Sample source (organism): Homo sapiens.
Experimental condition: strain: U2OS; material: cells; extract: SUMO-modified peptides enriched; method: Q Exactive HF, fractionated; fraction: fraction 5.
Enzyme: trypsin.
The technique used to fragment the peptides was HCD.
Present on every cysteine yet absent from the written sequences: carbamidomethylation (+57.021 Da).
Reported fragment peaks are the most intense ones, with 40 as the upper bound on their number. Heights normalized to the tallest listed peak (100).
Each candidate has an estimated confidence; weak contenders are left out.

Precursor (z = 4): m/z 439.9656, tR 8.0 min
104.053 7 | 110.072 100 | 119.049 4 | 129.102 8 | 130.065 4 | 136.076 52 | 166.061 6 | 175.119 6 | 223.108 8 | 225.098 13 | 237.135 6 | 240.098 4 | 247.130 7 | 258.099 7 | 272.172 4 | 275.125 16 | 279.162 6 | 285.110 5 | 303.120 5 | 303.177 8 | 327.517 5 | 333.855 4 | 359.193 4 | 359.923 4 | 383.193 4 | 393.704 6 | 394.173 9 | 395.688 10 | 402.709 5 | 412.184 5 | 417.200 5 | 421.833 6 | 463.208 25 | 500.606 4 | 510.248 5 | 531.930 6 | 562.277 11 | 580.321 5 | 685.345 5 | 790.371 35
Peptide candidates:
1. YSHTVNHKPMVCQR: 0.99
Formula: C74H117N25O21S2
Calculated monoisotopic mass: 1755.8297 Da
Backbone bonds with an ion: 7 of 13
From protein: UPF0461 protein C5orf24 (C5orf24, Q7Z6I8)
Protein positions: 42-55
Peak labels:
104.053: Imm-M
110.072: Imm-H
136.076: Imm-Y
175.119: y1
223.108: a2
225.098: int(SH)
303.177: y2
395.688: y6++
463.208: y3
531.930: y13+++
562.277: y4
685.345: y11++
790.371: y6